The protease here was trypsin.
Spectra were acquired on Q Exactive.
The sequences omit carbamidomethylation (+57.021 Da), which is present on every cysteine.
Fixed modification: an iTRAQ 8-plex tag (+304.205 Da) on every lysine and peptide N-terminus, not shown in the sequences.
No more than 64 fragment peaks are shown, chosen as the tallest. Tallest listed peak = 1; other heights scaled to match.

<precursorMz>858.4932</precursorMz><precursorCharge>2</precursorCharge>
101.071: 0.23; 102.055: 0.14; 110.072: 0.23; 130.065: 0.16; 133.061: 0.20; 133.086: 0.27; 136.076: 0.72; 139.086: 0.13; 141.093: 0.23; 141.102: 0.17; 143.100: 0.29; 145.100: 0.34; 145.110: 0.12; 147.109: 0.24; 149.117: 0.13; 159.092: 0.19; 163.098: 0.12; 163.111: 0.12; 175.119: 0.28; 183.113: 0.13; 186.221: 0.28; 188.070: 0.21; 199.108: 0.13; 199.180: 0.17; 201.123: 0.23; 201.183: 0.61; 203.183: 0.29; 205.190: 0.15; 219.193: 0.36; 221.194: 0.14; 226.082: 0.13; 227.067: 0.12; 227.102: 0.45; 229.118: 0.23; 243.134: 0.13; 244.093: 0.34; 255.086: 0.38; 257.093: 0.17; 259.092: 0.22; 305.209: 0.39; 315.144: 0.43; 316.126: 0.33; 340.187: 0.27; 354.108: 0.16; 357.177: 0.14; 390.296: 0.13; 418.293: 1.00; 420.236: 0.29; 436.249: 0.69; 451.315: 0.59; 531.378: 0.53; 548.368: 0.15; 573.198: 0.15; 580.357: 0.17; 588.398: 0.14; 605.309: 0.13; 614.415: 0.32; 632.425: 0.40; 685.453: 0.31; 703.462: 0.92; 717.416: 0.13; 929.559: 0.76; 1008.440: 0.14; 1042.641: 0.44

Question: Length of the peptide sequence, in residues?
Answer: The peptide is 12 residues long.

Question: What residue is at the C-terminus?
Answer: Tryptophan, written W.

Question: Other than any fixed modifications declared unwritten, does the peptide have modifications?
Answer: No modification to report.

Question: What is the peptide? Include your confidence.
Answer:
1. LLTAPELILDQW 0.99

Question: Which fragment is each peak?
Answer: 418.293 b1 | 531.378 b2 | 632.425 b3 | 703.462 b4 | 929.559 b6 | 1042.641 b7 | 315.144 y2-H2O | 316.126 y2-NH3 | 614.415 b3-H2O | 685.453 b4-H2O | 390.296 a1 | 340.187 PEL internal | 357.177 LDQ internal | 101.071 immonium Q | 102.055 immonium E | 159.092 immonium W | 305.209 cleaved tag